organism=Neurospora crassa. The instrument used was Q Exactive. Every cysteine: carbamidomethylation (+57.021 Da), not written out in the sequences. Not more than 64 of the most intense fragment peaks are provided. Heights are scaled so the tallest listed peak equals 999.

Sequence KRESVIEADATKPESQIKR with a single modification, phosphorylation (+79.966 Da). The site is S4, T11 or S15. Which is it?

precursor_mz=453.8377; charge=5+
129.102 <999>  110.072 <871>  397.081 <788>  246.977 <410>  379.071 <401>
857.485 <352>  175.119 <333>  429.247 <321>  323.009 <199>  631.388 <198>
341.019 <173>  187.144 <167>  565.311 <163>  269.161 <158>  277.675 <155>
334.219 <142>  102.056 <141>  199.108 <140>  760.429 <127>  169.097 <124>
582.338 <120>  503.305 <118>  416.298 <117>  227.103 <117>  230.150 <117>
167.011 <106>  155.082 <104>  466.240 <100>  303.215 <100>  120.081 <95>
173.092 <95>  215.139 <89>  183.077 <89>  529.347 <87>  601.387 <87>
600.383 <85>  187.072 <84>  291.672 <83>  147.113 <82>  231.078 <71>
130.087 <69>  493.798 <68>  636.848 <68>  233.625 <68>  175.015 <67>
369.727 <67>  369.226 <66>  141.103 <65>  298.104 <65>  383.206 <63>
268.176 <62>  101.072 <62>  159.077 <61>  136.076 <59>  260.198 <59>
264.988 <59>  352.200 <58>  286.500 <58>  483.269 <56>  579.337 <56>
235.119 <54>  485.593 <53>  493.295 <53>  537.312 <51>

It sits on S4: KRES(ph)VIEADATKPESQIKR. Compatible with y10 2+ at 579.337 and y11 2+ at 636.848: S4. Not compatible: T11. It is S4, and not S15, that fits y7 2+ at 429.247, y5 at 631.388 and y7 at 857.485.

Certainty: 0.99
What each peak is: 857.485 (y7), 175.119 (y1), 429.247 (y7 2+), 631.388 (y5), 102.056 (immonium E), 760.429 (y6), 582.338 (b5-H3PO4), 416.298 (y3), 303.215 (y2), 291.672 (b5-H3PO4 2+), 636.848 (y11 2+), 268.176 (b2-NH3), 101.072 (immonium Q), 286.500 (y7 3+), 483.269 (b4-H3PO4), 579.337 (y10 2+), 493.295 (y8 2+)